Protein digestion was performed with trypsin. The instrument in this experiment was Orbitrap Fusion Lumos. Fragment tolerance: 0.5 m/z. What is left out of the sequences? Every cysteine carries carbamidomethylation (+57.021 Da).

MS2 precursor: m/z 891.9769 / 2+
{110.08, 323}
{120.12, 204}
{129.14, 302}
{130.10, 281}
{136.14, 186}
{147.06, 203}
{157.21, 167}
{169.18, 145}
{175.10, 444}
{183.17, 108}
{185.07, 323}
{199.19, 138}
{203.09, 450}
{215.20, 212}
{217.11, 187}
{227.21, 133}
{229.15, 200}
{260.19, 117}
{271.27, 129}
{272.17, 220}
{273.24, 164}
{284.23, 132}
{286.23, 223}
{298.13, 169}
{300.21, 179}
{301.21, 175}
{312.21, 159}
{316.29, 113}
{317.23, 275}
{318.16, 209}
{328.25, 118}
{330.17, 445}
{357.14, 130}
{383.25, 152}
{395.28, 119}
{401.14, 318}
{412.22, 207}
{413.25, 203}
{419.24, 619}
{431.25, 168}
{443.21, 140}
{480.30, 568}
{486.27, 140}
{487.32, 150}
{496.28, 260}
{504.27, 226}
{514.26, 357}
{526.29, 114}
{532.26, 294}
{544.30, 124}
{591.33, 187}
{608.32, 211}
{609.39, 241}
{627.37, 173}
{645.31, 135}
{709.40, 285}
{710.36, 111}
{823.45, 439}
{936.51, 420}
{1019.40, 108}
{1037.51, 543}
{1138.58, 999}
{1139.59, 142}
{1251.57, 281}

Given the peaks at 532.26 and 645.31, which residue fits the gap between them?
The separation is 113.05, consistent with leucine or isoleucine (L/I) at residue mass 113.08.

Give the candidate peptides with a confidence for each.
TTTDLLTTLNTQYGLK
Estimated confidence: high

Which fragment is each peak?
[(1138.58, "y10+"), (419.24, "b4+"), (480.30, "y4+"), (1037.51, "y9+"), (203.09, "b2+"), (175.10, "a2+"), (823.45, "y7+"), (936.51, "y8+"), (514.26, "b5-H2O+"), (185.07, "b2-H2O+"), (401.14, "b4-H2O+"), (129.14, "y1-H2O+"), (532.26, "b5+"), (709.40, "y6+"), (1251.57, "y11+"), (317.23, "y3+"), (504.27, "a5+"), (286.23, "b3-H2O+"), (608.32, "y5+"), (147.06, "y1+"), (591.33, "y5-NH3+"), (136.14, "imm. Y"), (300.21, "y3-NH3+"), (627.37, "b6-H2O+"), (1139.59, "y10+ isotope"), (645.31, "b6+"), (260.19, "y2+"), (710.36, "y6+ isotope")]

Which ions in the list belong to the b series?
b2, b4, b5 and b6.

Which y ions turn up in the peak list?
y1, y2, y3, y4, y5, y6, y7, y8, y9, y10 and y11.